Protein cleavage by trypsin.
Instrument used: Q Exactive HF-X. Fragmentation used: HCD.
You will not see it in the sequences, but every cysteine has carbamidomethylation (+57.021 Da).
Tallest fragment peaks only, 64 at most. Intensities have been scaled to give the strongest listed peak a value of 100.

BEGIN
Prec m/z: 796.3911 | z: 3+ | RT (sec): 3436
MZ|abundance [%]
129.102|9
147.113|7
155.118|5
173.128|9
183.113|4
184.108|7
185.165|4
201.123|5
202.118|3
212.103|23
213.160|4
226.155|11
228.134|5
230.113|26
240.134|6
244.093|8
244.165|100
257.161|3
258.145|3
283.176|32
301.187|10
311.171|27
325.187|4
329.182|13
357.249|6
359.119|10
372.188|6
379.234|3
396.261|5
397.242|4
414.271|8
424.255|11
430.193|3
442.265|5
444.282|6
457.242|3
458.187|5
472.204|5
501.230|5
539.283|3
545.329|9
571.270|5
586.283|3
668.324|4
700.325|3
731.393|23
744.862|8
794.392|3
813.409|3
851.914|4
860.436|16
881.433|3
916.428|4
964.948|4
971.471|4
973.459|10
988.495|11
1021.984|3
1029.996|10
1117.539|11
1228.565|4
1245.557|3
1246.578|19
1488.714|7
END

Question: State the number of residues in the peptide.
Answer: 21 residues long.

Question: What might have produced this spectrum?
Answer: AGTVLNEDVK[+114.0429]EEQEGETSIPK [high, 99%]

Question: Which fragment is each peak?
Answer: {"y1-H2O": 129.102, "y1": 147.113, "int(TV-CO)": 173.128, "int(TV-H2O)": 183.113, "int(VL-CO)": 185.165, "int(TV)": 201.123, "a3": 202.118, "b3-H2O": 212.103, "int(VL)": 213.160, "y2-H2O": 226.155, "int(LN)": 228.134, "b3": 230.113, "int(GTV-H2O)": 240.134, "int(NE)": 244.093, "y2": 244.165, "int(GTV)": 258.145, "a4": 301.187, "b4-H2O": 311.171, "b4": 329.182, "y3": 357.249, "int(NED)": 359.119, "int(K[+114.0429]E)": 372.188, "a5": 414.271, "b5-H2O": 424.255, "b5": 442.265, "y4": 444.282, "int(DVK[+114.0429])": 457.242, "int(NEDV)": 458.187, "int(LNED)": 472.204, "int(K[+114.0429]EE)": 501.230, "b6-NH3": 539.283, "y5": 545.329, "int(EDVK[+114.0429])": 586.283, "b7-NH3": 668.324, "y7": 731.393, "y12^2": 744.862, "y13^2": 794.392, "y14^2": 851.914, "y8": 860.436, "b9-H2O": 881.433, "y15^2": 916.428, "y16-NH3^2": 964.948, "y9-NH3": 971.471, "y16^2": 973.459, "y9": 988.495, "y17^2": 1029.996, "y10": 1117.539, "y11-H2O": 1228.565, "y11": 1246.578, "y12": 1488.714}

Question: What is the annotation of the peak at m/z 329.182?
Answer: The m/z 329.182 peak is b4, meaning the first 4 residues (AGTV), charge 1+.

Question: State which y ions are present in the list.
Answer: y1, y2, y3, y4, y5, y7, y8, y9, y10, y11, y12, y13, y14, y15, y16 and y17.

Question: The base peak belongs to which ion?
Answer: For m/z 244.165, the assignment is y2: the last 2 residues (PK), charge 1+.